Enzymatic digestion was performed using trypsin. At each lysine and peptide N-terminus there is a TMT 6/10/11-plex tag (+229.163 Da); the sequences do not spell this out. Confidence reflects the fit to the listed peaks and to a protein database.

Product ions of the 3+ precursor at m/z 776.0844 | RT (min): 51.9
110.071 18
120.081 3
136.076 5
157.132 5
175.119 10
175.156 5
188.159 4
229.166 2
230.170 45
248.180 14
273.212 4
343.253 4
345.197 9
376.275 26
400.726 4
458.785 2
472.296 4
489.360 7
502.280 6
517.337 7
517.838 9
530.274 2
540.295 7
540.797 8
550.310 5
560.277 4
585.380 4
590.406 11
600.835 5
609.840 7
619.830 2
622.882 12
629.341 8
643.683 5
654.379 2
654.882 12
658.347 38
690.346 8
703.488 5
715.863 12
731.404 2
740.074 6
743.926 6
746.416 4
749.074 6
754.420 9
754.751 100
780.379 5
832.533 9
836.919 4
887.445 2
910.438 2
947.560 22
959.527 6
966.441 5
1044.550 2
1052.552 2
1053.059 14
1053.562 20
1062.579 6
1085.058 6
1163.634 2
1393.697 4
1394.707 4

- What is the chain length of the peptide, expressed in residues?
  Residue count: 14.

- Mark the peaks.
  230.170: cleaved tag | 345.197: b1 | 376.275: y1 | 489.360: y2 | 502.280: a3 | 530.274: b3 | 590.406: y3 | 690.346: b8²⁺ | 703.488: y4 | 754.751: p-CH4SO³⁺ | 832.533: y5 | 910.438: b12-H2O²⁺ | 947.560: y6 | 1062.579: y7

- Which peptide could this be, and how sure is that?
  DANM[Oxidation]KETN[Deamidated]DEITIK [almost certain]

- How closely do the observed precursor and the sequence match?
  Calc. m/z 776.0854, error -1.2 ppm.

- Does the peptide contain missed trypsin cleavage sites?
  The peptide has 1, after K5.